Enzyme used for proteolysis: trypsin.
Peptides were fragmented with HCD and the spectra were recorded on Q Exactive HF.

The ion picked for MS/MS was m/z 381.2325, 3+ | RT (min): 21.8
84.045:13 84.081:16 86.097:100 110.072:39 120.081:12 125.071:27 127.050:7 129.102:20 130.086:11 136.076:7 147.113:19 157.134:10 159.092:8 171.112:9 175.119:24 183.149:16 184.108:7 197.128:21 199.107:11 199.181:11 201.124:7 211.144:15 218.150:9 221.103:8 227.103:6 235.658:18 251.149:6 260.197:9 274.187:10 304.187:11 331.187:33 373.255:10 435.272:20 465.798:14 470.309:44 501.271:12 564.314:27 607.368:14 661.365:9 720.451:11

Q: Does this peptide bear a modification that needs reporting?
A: Modifications to report: none.

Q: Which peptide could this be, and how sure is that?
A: NPPLLHPVVR (prob. 0.99)

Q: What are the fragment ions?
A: y(1) 175.12, y(2) 274.19, y(3) 373.26, y(4) 470.31, y(4)(2+) 235.66, y(5) 607.37, y(5)(2+) 304.19, y(6) 720.45, y(8)(2+) 465.80, a(2) 184.11, int PL-CO 183.15, int PV 197.13, int PL 211.14, int LH 251.15, imm(L/I) 86.10, imm(H) 110.07